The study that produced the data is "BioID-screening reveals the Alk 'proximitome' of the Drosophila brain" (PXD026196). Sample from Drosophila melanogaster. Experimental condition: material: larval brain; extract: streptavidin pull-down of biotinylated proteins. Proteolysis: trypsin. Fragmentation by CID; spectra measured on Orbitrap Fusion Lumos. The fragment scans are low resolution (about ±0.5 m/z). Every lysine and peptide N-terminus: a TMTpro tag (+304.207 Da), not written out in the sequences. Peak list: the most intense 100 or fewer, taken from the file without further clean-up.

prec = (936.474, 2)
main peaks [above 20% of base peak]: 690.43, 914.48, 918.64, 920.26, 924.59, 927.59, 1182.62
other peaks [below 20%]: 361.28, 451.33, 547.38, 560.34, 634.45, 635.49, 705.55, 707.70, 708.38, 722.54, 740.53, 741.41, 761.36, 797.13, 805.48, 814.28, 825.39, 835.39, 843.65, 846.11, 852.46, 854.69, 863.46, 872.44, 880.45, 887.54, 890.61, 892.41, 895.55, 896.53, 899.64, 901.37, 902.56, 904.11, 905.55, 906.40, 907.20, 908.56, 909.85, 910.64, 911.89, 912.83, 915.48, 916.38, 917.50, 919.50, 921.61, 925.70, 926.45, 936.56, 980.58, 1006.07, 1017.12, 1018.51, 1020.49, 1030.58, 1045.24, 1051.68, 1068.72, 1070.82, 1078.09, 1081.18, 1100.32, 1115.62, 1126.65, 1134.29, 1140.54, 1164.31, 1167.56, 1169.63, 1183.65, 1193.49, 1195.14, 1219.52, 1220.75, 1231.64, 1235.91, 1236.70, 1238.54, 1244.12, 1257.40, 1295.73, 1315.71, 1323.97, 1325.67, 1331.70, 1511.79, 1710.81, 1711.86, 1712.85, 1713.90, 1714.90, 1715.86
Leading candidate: GGQSAFTNDLTDVSR
ID confidence: almost certain
Other possibilities: nothing close
Modifications: only the fixed ones; Intensity explained: 20%; Bond coverage: 8 of 14; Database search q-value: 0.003; Protein match: RNA helicase (Rs1, Q7JQN4); Location: 711-725; Protein's organism: Drosophila melanogaster
Annotated peaks: {"1182.62": "b9", "927.59": "precursor-18(2+)", "690.43": "y6", "1511.79": "b12", "705.55": "b5", "852.46": "b6", "1167.56": "y10", "1325.67": "y12", "361.28": "y3", "1020.49": "y9", "547.38": "b3", "560.34": "y5-17", "1183.65": "b9 M+1", "805.48": "y7", "902.56": "y8-17", "634.45": "b4", "1295.73": "b10", "835.39": "b6-17"}